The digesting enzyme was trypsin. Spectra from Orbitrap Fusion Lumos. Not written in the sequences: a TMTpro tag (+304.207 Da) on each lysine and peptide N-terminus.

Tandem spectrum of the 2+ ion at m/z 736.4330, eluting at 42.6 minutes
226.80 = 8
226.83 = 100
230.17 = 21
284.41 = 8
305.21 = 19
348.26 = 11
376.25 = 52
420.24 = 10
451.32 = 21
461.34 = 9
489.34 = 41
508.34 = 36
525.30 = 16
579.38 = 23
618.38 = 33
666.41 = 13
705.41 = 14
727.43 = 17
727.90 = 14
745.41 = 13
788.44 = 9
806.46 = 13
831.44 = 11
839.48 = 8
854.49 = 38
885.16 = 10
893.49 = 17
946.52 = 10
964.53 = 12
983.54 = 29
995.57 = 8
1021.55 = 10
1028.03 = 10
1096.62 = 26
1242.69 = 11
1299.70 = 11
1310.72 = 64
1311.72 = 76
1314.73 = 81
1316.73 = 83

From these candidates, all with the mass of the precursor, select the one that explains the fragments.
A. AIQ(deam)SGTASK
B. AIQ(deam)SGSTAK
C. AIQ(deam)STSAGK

It is C, AIQ(deam)STSAGK.

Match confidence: 99%
Fragment annotation: 305.21 is cleaved tag, 348.26 is a1, 376.25 is b1, 451.32 is y1, 461.34 is a2, 489.34 is b2, 508.34 is y2, 579.38 is y3, 618.38 is b3, 666.41 is y4, 705.41 is b4, 727.43 is precursor-H2O 2+, 788.44 is b5-H2O, 806.46 is b5, 854.49 is y6, 893.49 is b6, 946.52 is b7-H2O, 964.53 is b7, 983.54 is y7, 1021.55 is b8, 1096.62 is y8